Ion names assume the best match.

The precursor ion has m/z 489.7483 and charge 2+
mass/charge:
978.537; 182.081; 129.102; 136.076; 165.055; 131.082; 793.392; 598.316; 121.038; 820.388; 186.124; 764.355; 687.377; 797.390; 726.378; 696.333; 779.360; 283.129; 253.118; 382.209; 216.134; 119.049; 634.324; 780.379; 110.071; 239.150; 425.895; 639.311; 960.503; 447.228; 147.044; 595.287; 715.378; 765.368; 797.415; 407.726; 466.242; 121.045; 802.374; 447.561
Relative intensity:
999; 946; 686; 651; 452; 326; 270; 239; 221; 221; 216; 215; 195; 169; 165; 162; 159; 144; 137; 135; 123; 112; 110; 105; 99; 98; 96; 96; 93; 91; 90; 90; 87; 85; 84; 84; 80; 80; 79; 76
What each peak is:
y1 +Y	182.08
y2 +A	253.12
y6	634.32
b2 +SK	216.13
b6	598.32
b7 +Q	726.38
b8 +A	797.42
int PGVQ	382.21
imm Y	136.08
Peptide call: SKEPGVQAY [firm, 99%]
Modifications: none
Chemical formula: C43H67N11O15
Monoisotopic mass: 977.4818 Da
Precursor error: +0.2 ppm
Share of listed intensity explained: 30%
Backbone bonds with an ion: 5 of 8
Source protein: Phosphatidylinositol 4-kinase beta (PI4KB, Q9UBF8)
Protein positions: 151-159
Order not fixed by the main ion series: S1-K2, P4-V6
Apparently also in the isolation window: SAGIHETTY (2+), giving y2 283.13, b5 466.24, b6 595.29, b7 696.33, y7 820.39

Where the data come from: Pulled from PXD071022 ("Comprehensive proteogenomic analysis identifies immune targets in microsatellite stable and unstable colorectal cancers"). The sample was prepared from Homo sapiens. Experimental condition: material: primary tumor tissue (colon); clinical group: colorectal adenocarcinoma; extract: HLA class I peptides (W6/32 immunoprecipitation). There was no protease digestion in this experiment. The data come from Orbitrap Ascend.